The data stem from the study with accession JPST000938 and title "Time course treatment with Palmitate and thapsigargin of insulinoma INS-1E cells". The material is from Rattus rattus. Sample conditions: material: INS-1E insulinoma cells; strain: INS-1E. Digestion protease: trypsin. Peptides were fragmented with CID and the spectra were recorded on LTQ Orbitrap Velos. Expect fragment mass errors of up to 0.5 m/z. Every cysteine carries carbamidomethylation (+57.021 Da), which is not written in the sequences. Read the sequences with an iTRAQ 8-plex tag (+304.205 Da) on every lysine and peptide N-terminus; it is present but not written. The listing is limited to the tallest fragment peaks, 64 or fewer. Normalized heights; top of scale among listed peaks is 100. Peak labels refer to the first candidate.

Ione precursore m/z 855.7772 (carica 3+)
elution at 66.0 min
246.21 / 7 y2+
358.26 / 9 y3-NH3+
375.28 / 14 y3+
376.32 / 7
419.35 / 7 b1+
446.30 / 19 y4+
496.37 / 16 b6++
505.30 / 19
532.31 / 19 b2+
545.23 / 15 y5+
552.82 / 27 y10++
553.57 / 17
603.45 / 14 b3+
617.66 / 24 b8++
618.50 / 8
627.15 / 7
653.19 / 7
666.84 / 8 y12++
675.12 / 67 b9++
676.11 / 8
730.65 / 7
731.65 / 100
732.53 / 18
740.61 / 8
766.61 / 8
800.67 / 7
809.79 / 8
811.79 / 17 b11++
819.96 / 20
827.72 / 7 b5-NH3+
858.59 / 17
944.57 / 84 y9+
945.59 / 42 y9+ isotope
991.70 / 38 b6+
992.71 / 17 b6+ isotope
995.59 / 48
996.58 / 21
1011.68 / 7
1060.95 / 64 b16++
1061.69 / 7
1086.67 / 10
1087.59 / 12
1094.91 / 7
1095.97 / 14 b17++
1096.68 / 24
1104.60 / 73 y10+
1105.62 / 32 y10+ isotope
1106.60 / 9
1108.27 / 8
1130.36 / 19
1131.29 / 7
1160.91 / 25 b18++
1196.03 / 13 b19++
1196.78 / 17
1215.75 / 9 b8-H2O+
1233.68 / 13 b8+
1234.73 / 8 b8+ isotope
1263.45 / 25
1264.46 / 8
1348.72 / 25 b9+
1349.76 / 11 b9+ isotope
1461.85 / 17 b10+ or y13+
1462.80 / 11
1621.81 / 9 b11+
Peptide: NLAQIFLEDLCSPSQVAEAR - 99%
Precursor mass error: -4.4 ppm
Intensity explained: 60%
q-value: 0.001
Measured neutral mass: 2564.310 Da
Residues whose order the peaks leave open: Q4-F6, L7-E8, S12-Q15